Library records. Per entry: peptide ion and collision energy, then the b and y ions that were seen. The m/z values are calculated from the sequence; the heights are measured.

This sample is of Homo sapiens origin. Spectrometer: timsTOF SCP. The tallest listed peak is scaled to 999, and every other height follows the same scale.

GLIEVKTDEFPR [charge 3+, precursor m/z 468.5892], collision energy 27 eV
617.327,999 [y10^2]; 446.730,799 [y7^2]; 496.264,685 [y8^2]; 560.785,657 [y9^2]; 1120.563,442 [y9];
284.197,433 [b3]; 892.452,395 [y7]; 663.310,352 [y5]; 419.240,338 [y3]; 548.283,281 [y4];
764.357,228 [y6]; 272.172,224 [y2]; 991.521,133 [y8]

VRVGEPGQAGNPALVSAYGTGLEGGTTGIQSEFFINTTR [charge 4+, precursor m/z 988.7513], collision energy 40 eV
476.254,999 [b10^2]; 533.275,642 [b11^2]; 912.474,596 [b19^2]; 929.453,596 [y17^2]; 1027.521,590 [y8];
757.386,573 [y13^2]; 604.341,543 [y5]; 673.862,543 [b14^2]; 617.320,532 [b13^2]; 491.257,514 [y4];
723.397,514 [b15^2]; 377.214,450 [y3]; 541.309,438 [b5]; 355.245,427 [b3]; 766.913,380 [b16^2];
1114.553,321 [y9]; 898.478,304 [y7]; 1014.505,286 [y19^2]; 1270.641,286 [b27^2]; 1242.611,216 [y10];
751.410,199 [y6]; 883.963,53 [b18^2]; 1065.544,53 [b11]; 1210.590,53 [y23^2]; 1529.759,53 [y30^2];
1565.278,53 [y31^2]

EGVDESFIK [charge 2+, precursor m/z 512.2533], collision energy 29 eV
494.297,999 [y4]; 738.367,648 [y6]; 407.265,565 [y3]; 623.340,557 [y5]; 894.457,408 [y8];
401.167,364 [b4]; 260.197,337 [y2]; 837.435,228 [y7]

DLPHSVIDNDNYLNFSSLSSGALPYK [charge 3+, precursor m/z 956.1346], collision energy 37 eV
407.229,999 [y3]; 591.350,604 [y5]; 1230.588,510 [b23^2]; 823.925,501 [y15^2]; 805.876,493 [b14^2];
879.410,480 [b15^2]; 692.312,434 [b12^2]; 1022.552,391 [y10]; 748.854,336 [b13^2]; 520.313,298 [y4];
822.436,247 [y8]; 742.393,230 [y14^2]; 648.372,191 [y6]; 1109.584,94 [y11]

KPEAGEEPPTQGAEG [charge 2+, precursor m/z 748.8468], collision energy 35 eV
333.140,999 [y4]; 741.341,861 [b7]; 426.235,723 [b4]; 461.199,609 [y5]; 612.299,585 [b6];
659.299,495 [y7]; 756.352,374 [y8]; 1164.553,325 [b11]; 838.394,292 [b8]

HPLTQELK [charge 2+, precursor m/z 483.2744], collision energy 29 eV
828.483,999 [y7]; 348.203,753 [b3]; 260.197,707 [y2]; 389.239,707 [y3]; 577.309,692 [b5];
235.119,684 [b2]; 731.430,607 [y6]; 706.352,538 [b6]; 618.346,515 [y5]; 517.298,492 [y4];
819.436,461 [b7]; 449.251,430 [b4]

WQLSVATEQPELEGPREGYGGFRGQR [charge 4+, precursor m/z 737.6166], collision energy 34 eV
428.229,999 [b3]; 515.261,922 [b4]; 915.457,922 [b8]; 315.145,845 [b2]; 839.924,845 [y15^2];
1081.522,792 [y19^2]; 499.252,753 [y9^2]; 360.199,684 [y3]; 614.330,676 [b5]; 685.367,599 [b6];
997.496,553 [y9]; 718.861,546 [y13^2]; 470.741,461 [y8^2]

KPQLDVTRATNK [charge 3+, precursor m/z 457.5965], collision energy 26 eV
621.844,999 [y11^2]; 354.214,972 [b3]; 395.233,897 [y7^2]; 505.293,848 [b9^2]; 555.817,800 [b10^2];
582.325,759 [b5]; 612.838,705 [b11^2]; 452.746,691 [y8^2]; 573.317,691 [y10^2]; 789.458,581 [y7];
690.389,568 [y6]; 681.393,506 [b6]; 509.288,459 [y9^2]; 1017.569,417 [y9]; 904.485,274 [y8]

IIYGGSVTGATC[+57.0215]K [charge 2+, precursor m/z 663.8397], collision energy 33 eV
1100.504,999 [y11]; 536.250,903 [y5]; 637.297,899 [y6]; 479.228,882 [y4]; 880.419,782 [y9];
408.191,716 [y3]; 447.260,616 [b4]; 937.441,595 [y10]; 227.175,591 [b2]; 736.366,475 [y7];
504.282,412 [b5]; 307.143,375 [y2]; 390.239,304 [b3]; 791.430,304 [b8]; 823.398,304 [y8];
1020.536,296 [b11]; 690.382,258 [b7]; 1213.588,258 [y12]; 591.314,108 [b6]

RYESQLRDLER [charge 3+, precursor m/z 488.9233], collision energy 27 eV
654.831,999 [y10^2]; 524.762,678 [b8^2]; 645.826,552 [b10^2]; 209.126,538 [y3^2]; 532.273,478 [y4];
467.249,381 [b7^2]; 573.299,339 [y9^2]; 320.172,319 [b2]; 304.162,307 [y2]; 508.778,290 [y8^2];
536.246,288 [b4]; 449.214,259 [b3]; 417.246,236 [y3]; 581.304,216 [b9^2]; 777.389,216 [b6];
344.690,208 [y5^2]; 664.305,188 [b5]; 688.374,171 [y5]; 1016.548,131 [y8]

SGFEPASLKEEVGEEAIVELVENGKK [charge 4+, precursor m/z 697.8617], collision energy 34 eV
508.293,999 [y9^2]; 787.467,609 [y7]; 575.315,590 [y5]; 564.835,488 [y10^2]; 674.383,477 [y6];
292.129,462 [b3]; 600.353,431 [y11^2]; 757.907,431 [y14^2]; 394.237,412 [y7^2]; 664.875,409 [y12^2];
795.370,390 [b15^2]; 830.889,371 [b16^2]; 1057.073,348 [y19^2]; 936.483,337 [y17^2]; 730.849,333 [b14^2];
916.510,325 [y8]; 807.441,307 [y15^2]; 1000.531,307 [y18^2]; 1001.486,307 [b19^2]; 332.229,295 [y3];
789.378,288 [b8]; 421.172,272 [b4]; 589.262,261 [b6]; 676.294,257 [b7]; 1136.108,250 [y21^2];
637.817,238 [b12^2]; 446.272,223 [y4]; 1199.699,216 [y11]; 1128.662,151 [y10]; 1015.578,72 [y9];
588.283,38 [b11^2]

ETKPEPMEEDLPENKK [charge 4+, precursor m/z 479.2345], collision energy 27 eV
615.346,999 [y5]; 308.177,562 [y5^2]; 389.251,496 [y3]; 843.457,440 [y7]; 585.288,437 [b5];
616.795,429 [y10^2]; 665.321,421 [y11^2]; 456.245,413 [b4]; 471.715,385 [b8^2]; 364.719,366 [y6^2];
551.275,362 [y9^2]; 728.430,350 [y6]; 486.753,322 [y8^2]; 518.293,295 [y4]; 275.208,252 [y2];
813.381,252 [b7]; 778.369,212 [y13^2]; 1232.583,130 [y10]